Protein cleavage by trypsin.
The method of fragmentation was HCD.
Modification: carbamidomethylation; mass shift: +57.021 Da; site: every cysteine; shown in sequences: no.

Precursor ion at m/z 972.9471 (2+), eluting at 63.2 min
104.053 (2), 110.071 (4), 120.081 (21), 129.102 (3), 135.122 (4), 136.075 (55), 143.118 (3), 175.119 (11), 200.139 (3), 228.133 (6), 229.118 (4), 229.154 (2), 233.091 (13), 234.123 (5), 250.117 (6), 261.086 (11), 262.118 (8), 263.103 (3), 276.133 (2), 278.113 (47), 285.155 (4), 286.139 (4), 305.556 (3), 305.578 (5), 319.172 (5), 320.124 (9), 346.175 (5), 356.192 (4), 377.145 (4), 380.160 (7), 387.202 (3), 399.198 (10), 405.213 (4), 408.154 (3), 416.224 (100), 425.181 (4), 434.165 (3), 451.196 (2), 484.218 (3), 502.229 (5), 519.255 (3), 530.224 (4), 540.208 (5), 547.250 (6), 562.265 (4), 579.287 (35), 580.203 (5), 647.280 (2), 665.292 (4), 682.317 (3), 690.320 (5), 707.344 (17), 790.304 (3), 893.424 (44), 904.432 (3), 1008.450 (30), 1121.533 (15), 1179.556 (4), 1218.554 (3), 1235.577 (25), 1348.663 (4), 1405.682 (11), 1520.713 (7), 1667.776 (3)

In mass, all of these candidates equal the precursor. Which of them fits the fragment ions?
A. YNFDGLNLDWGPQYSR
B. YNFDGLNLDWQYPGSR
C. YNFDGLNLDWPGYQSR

B

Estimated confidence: 99%
Matched peaks:
416.22: y4
136.08: immonium Y
278.11: b2
893.42: y7
579.29: y5
1008.45: y8
1235.58: y10
120.08: immonium F
707.34: y6
1121.53: y9
261.09: b2-NH3
1405.68: y12
175.12: y1
399.20: y4-NH3
320.12: internal FDG
262.12: internal NF
1520.71: y13
250.12: a2
228.13: internal LN
319.17: y3
234.12: internal NF-CO
580.20: b5-NH3
540.21: b4
690.32: y6-NH3
285.16: internal GLN
229.12: internal LD
562.27: y5-NH3
425.18: b3
286.14: internal DGL
1348.66: y11
377.15: internal NFD
1667.78: y14
200.14: internal LN-CO
408.15: b3-NH3
1218.55: y10-NH3
434.17: internal NFDG
263.10: internal FD